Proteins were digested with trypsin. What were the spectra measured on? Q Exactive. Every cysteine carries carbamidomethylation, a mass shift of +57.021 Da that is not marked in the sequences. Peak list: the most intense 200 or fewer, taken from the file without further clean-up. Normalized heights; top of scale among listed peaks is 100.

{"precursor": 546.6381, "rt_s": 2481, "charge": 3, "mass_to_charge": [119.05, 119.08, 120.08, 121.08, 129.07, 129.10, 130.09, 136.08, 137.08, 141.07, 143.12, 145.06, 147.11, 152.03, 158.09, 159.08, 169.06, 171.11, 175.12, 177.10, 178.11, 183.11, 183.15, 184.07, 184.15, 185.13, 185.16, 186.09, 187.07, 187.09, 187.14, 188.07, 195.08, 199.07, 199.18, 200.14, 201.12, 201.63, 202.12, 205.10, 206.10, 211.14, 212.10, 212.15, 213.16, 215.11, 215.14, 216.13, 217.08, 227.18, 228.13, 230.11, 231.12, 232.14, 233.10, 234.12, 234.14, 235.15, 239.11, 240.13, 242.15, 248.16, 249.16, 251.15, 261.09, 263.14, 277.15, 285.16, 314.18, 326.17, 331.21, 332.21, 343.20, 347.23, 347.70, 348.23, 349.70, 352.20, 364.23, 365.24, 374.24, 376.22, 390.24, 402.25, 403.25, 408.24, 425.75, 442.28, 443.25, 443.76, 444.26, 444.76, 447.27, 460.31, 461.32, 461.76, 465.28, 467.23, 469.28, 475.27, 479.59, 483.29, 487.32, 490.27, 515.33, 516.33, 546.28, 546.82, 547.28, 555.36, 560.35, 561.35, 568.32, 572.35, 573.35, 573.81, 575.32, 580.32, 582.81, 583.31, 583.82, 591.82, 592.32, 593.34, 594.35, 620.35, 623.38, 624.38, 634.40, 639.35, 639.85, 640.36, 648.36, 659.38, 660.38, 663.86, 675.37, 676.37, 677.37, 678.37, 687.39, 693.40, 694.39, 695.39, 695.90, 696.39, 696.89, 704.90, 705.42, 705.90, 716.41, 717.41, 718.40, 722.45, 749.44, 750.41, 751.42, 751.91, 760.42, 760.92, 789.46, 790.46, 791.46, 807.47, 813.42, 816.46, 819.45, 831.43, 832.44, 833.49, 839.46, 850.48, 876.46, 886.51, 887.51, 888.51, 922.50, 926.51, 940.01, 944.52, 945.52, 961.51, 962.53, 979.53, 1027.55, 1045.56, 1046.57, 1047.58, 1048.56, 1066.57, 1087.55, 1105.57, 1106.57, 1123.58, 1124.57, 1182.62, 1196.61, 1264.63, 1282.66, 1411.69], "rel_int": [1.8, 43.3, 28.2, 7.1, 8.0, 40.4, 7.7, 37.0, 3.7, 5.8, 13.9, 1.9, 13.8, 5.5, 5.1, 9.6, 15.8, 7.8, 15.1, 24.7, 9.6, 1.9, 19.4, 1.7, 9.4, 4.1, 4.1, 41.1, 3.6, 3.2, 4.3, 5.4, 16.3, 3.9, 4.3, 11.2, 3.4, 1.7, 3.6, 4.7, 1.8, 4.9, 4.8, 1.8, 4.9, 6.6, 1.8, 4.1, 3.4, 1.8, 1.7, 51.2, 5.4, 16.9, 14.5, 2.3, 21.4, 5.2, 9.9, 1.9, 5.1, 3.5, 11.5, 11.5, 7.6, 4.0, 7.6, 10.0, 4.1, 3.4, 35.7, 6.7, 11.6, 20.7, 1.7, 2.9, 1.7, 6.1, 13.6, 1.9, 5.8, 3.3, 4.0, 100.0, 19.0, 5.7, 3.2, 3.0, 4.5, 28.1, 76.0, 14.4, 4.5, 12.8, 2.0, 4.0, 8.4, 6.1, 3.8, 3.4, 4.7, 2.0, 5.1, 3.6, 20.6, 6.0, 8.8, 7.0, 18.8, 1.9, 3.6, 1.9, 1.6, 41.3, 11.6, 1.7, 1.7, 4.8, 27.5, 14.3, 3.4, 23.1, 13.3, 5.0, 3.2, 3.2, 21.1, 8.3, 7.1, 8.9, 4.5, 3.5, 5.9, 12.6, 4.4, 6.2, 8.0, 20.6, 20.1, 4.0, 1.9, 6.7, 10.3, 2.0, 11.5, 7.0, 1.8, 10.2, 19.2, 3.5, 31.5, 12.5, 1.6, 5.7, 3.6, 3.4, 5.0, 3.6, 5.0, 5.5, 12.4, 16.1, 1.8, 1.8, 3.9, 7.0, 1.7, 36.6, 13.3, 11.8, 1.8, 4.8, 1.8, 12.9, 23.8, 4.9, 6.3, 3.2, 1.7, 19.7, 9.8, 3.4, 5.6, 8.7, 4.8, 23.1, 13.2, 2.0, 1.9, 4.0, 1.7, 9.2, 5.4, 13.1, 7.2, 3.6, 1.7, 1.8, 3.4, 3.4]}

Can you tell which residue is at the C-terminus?
R (arginine).

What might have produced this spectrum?
TQLLHTLN(+0.98)GSGLAVGR
Probability correct: 0.99
Lower-ranked matches: none in contention

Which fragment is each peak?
{"402.25": "y4", "230.11": "b2", "572.35": "y6", "831.43": "y9", "331.21": "y3", "716.41": "y8", "582.81": "y12-H2O++", "591.82": "y12++", "1045.56": "y11", "515.33": "y5", "944.52": "y10", "403.25": "y4 13C", "232.14": "y2", "175.12": "y1", "583.31": "y12-H2O++ 13C", "143.12": "int(GL-CO)", "364.23": "int(LLH)", "592.32": "y12++ 13C", "832.44": "y9 13C", "1046.57": "y11 13C", "1123.58": "b11", "659.38": "y7", "717.41": "y8 13C", "789.46": "b7-H2O", "573.35": "y6 13C", "695.90": "y14-H2O++", "251.15": "int(LH)", "694.39": "b6", "704.90": "y14++", "239.11": "int(HT)", "945.52": "y10 13C", "1105.57": "b11-H2O", "639.35": "y13-H2O++", "979.53": "b9", "465.28": "int(LLHT)", "171.11": "int(GL)", "1124.57": "b11 13C", "696.39": "y14-H2O++ 13C", "332.21": "y3 13C", "215.11": "y2-NH3", "922.50": "b8", "467.23": "int(HTLN(+0.98))", "352.20": "int(LHT)", "516.33": "y5 13C", "648.36": "y13++", "760.92": "y15-NH3++ 13C", "1106.57": "b11-H2O 13C", "231.12": "b2 13C", "158.09": "y1-NH3", "242.15": "int(QL)", "593.34": "b5", "760.42": "y15-NH3++", "212.10": "b2-H2O", "1027.55": "y11-H2O", "639.85": "y13-H2O++ 13C", "660.38": "y7 13C", "187.14": "int(TL-CO)", "199.18": "int(LL-CO)", "314.18": "y3-NH3", "185.13": "int(LA)", "461.76": "b8++", "813.42": "y9-H2O", "202.12": "a2", "1182.62": "y12", "640.36": "y13-H2O++ 13C2", "961.51": "b9-H2O", "326.17": "b3-NH3", "583.82": "y12-H2O++ 13C2", "926.51": "y10-H2O", "1047.58": "y11 13C2", "695.39": "b6 13C", "365.24": "int(LLH) 13C", "145.06": "int(GS)", "1048.56": "y11 13C3", "227.18": "int(LL)", "696.89": "y14-H2O++ 13C2", "215.14": "int(TL)", "807.47": "b7", "349.70": "y8-H2O++", "347.70": "b6++", "819.45": "p++", "575.32": "b5-H2O", "228.13": "int(AVG)", "718.40": "y8 13C2"}

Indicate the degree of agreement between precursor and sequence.
The calculated m/z is 546.6372, so the error is +1.7 ppm.

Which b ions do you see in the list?
b2, b5, b6, b7, b8, b9 and b11.

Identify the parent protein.
Serine--tRNA ligase (serS, Q7N6E7), residues 381 to 396.

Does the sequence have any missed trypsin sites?
Missed cleavages: none.